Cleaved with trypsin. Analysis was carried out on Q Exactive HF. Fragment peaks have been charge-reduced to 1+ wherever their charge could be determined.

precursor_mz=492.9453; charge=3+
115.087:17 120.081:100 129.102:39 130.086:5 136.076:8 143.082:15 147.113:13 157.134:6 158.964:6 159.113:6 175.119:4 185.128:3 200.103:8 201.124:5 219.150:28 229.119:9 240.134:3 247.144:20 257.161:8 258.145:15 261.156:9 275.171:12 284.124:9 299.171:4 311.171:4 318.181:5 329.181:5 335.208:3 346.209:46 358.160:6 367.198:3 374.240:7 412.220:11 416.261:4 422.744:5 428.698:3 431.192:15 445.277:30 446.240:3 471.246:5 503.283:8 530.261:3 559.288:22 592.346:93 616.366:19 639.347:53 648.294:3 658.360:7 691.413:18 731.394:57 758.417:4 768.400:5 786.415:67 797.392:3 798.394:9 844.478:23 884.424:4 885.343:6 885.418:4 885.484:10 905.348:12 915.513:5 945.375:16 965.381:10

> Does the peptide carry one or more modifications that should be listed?
No, none to report.

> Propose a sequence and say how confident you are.
GGIKPGEFVFVAQK
Chance of being right: 99%

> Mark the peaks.
120.081 = imm(F), 129.102 = y1-H2O, 130.086 = y1-NH3, 147.113 = y1, 200.103 = internal AQ, 247.144 = b6-NH3 2+, 257.161 = y2-H2O, 258.145 = y2-NH3, 275.171 = y2, 284.124 = internal PGE, 299.171 = internal VAQ, 311.171 = b7-H2O 2+, 318.181 = internal FVA, 329.181 = y3-NH3, 346.209 = y3, 412.220 = internal KPGE, 431.192 = internal PGEF, 445.277 = y4, 446.240 = internal FVAQ, 530.261 = internal PGEFV, 592.346 = y5, 639.347 = b7, 691.413 = y6, 758.417 = a8, 768.400 = b8-H2O, 786.415 = b8, 885.484 = b9

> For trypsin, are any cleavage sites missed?
The peptide contains none.

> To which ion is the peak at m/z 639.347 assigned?
At m/z 639.347 the ion is b7, which denotes the first 7 residues (GGIKPGE), charge 1+.